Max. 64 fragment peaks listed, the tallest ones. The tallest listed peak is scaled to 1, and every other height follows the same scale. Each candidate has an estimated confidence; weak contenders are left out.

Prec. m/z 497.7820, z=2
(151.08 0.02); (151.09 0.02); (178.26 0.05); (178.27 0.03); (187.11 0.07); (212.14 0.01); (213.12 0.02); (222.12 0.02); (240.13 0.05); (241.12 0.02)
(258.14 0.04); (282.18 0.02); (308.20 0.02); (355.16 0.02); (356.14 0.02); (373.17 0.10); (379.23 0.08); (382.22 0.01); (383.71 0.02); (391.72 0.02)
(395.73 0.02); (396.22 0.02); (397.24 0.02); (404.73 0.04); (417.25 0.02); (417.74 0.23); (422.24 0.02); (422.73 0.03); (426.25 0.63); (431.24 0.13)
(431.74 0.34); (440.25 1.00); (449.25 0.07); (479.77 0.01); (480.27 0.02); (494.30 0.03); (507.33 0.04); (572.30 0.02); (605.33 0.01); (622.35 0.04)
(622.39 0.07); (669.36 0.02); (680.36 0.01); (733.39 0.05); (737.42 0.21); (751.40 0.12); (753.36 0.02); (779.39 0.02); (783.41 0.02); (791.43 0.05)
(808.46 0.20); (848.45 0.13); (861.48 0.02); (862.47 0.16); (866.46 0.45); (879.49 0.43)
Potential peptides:
1) KEDKPPLAP (confidence 0.99)
Elemental formula: C45H75N11O14
Calculated monoisotopic mass: 993.5495 Da
Organism: Homo sapiens
Neutral mass: 993.549 Da
Order not shown by the fragments: P6-L7
Fragment matches: 187.11 (y2), 240.13 (b2-H2O), 241.12 (b2-NH3), 258.14 (b2), 282.18 (y3-H2O), 308.20 (internal-PPL), 355.16 (b3-H2O), 356.14 (b3-NH3), 373.17 (b3), 379.23 (y4-H2O), 395.73 (b7-H2O(2+)), 396.22 (b7-NH3(2+)), 397.24 (y4), 404.73 (b7(2+)), 431.24 (b8-H2O(2+)), 431.74 (b8-NH3(2+)), 440.25 (b8(2+)), 494.30 (y5), 622.39 (y6), 737.42 (y7), 791.43 (b7-NH3), 808.46 (b7), 848.45 (y8-H2O), 861.48 (b8-H2O), 862.47 (b8-NH3), 866.46 (y8), 879.49 (b8)

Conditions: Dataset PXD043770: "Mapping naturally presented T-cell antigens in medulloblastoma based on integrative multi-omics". Taxon: Homo sapiens. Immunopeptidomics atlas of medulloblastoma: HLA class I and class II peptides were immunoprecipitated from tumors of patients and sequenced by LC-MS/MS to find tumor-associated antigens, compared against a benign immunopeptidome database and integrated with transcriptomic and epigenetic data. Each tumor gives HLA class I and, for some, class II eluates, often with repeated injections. Conditions of this sample: material: brain tumor tissue; clinical group: medulloblastoma; extract: HLA class I immunoprecipitation (W6/32). A protease was not used on the sample before the peptides were measured. Which instrument and fragmentation? Orbitrap Fusion Lumos and CID.